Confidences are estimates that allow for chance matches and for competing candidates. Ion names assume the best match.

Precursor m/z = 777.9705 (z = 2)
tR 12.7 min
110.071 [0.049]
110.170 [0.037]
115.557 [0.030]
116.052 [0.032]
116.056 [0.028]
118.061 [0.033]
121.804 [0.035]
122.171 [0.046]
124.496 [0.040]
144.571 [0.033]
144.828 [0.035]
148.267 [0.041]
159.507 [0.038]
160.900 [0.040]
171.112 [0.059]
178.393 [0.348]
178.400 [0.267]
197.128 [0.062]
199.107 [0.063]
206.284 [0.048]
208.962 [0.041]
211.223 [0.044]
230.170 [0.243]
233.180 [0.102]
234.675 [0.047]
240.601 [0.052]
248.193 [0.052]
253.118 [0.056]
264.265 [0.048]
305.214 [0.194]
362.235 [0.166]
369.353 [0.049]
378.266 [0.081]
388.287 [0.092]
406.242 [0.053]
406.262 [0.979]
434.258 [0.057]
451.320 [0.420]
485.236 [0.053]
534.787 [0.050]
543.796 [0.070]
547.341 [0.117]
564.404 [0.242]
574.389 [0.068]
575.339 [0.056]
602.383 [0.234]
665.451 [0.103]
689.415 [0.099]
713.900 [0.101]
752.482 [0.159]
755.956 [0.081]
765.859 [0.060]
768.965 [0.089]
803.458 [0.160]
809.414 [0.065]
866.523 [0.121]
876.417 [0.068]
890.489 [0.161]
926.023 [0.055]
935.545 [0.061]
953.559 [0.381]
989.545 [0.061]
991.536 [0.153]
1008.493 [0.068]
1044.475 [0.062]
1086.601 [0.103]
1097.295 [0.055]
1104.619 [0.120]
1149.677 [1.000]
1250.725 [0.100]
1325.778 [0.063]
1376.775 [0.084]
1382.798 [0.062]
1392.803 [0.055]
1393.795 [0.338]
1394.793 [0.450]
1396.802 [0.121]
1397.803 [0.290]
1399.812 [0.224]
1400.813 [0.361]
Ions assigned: y1 +K[TMTpro] = 451.320, y2 +L = 564.404, y3 +T = 665.451, y4 +S = 752.482, y5 +N = 866.523, y6 +S = 953.559, y8 +PV = 1149.677, y8^2+ = 575.339, b1 +[TMTpro]-T = 406.262, b3 +PV = 602.383, b4 +S = 689.415, b5 +N = 803.458, b6 +S = 890.489, b7 +T = 991.536, b8 +L = 1104.619, y6-H2O = 935.545, b8-H2O = 1086.601, a1 = 378.266, a3 = 574.389, p-H2O^2+ = 768.965, int(PV) = 197.128, int(PVSNS) = 485.236, intact tag = 305.214
Plausible peptides:
1. [TMTpro]-TPVSNSTLK[TMTpro], probability 99%
Molecular formula: C56[13C]14H121N13[15N]4O21
Theoretical neutral mass: 1553.9274 Da
Explained intensity: 48%
Bond coverage: 7 of 8
Measured neutral mass: 1553.926 Da
Residues whose order the peaks leave open: P2-V3

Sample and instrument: Sampled organism(s): Saccharomyces cerevisiae. The sample: strain: W303; material: cells; genotype: wild type; medium: YEPD (yeast extract, peptone, glucose); method: TMT isobaric labelling. The peptides come from proteins digested with trypsin. Ions fragmented via HCD.